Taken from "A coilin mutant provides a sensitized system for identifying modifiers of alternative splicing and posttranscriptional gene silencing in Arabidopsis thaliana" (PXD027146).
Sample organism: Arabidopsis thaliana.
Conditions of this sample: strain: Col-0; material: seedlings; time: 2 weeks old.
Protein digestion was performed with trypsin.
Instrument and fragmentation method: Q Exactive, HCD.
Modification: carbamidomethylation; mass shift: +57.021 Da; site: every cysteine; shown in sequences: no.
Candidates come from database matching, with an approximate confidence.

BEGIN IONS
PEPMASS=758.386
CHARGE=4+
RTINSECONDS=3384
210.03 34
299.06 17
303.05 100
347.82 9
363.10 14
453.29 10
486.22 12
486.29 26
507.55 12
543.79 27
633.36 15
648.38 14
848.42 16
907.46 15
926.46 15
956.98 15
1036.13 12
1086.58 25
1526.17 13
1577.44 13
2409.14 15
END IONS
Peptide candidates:
1. VGKISYYDPDSKM[Oxidation]VTLMPVQEFPIEK (prob. 50%)
2. VGKISYYDPDSKMVTLM[Oxidation]PVQEFPIEK (prob. 5%)
3. none of these (prob. 45%)
The fragments leave the site open.
Measured neutral mass: 3029.515 Da
Peaks accounted for (first sequence):
486.29	y4
633.36	y5
1086.58	y9
543.79	y9++
648.38	b6
926.46	b8
907.46	b16++